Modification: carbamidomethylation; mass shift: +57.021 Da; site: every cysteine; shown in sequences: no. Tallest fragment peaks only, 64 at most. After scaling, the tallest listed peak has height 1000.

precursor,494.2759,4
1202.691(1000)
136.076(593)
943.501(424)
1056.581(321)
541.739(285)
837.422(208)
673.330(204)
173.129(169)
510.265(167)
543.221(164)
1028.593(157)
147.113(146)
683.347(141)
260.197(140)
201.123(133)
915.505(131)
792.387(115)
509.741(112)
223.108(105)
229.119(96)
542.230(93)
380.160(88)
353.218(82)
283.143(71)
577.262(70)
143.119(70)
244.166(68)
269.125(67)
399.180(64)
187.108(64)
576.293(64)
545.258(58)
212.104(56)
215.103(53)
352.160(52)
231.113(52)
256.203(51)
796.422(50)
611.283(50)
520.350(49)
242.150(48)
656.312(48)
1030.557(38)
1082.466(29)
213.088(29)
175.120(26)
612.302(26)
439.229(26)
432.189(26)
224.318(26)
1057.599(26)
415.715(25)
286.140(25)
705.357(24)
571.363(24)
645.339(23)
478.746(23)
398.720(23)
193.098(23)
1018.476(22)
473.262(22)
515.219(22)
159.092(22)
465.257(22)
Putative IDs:
1. IQGPNYVPGRKEDLFIK [90%]
Mods: none
Monoisotopic mass: 1973.0734 Da
Precursor mass error: +0.5 ppm
Matched intensity: 39%
Backbone bonds with an ion: 7 of 16
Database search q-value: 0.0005
Source protein: Elongation factor 2 (BJF96_g2398, A0A2J8CTE7)
Precursor neutral mass: 1973.074 Da
Identified fragments: y10 = 1202.691 | imm. Y = 136.076 | b6 = 673.330 | b5 = 510.265 | y1 = 147.113 | int(PGRKED) = 683.347 | y2 = 260.197 | int(GPN) = 269.125 | y4 = 520.350 | b2 = 242.150 | int(GPNY) = 432.189 | a6 = 645.339

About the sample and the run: Sample species: Verticillium dahliae JR2. Conditions of this sample: strain: JR2; material: mycelium; medium: simulated xylem medium; time: 2 days; extract: GFP pull-down eluate. Peptides were generated by digestion with trypsin. Spectra were acquired on Q Exactive HF. These are deconvoluted peaks, so an ion of higher charge, the precursor included, can appear at its 1+ m/z.